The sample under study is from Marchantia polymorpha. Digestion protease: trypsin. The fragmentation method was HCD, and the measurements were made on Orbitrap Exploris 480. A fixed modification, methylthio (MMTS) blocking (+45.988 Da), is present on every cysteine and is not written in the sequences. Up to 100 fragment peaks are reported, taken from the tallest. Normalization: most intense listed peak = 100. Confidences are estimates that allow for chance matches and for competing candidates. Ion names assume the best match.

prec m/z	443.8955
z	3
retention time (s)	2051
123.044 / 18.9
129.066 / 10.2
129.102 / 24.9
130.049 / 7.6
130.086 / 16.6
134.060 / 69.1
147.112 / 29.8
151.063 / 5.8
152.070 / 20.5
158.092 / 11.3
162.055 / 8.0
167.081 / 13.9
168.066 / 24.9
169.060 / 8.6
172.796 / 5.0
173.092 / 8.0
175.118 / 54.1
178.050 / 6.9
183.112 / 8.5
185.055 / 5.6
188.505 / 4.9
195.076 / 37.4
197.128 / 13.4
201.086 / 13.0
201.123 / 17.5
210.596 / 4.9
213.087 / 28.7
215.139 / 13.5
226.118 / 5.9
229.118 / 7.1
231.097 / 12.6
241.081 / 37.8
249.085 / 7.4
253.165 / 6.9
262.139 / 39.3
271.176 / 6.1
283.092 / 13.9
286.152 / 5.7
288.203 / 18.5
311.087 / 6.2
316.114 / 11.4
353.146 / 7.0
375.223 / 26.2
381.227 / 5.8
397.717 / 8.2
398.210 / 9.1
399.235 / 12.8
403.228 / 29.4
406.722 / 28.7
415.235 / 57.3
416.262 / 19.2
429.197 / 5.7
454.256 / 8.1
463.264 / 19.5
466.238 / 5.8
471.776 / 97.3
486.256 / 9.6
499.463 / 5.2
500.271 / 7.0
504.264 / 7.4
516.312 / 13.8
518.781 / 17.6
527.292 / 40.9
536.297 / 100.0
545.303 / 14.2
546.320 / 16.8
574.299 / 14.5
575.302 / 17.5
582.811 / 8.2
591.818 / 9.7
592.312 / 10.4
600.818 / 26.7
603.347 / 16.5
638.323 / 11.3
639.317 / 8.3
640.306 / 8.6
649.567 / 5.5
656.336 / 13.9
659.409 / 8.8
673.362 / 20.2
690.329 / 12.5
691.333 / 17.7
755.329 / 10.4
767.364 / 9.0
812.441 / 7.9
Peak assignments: y1-NH3 158.092 | y1 175.118 | a2 231.097 | b2-H2O 241.081 | y2-NH3 271.176 | y2 288.203 | y3-NH3 399.235 | y6-NH3(2+) 406.722 | y6(2+) 415.235 | y3 416.262 | y7-NH3(2+) 463.264 | y7(2+) 471.776 | y4-H2O 527.292 | y8(2+) 536.297 | y4 545.303 | y9-H2O(2+) 591.818 | y9(2+) 600.818 | y5-NH3 656.336 | y5 673.362 | b6-H2O 767.364 | y6-NH3 812.441
Call: EEELRQEQLR, 99%
Modified residues: none
Chemical formula: C54H92N18O21
Observed mass: 1328.665 Da
Order not fixed by the main ion series: none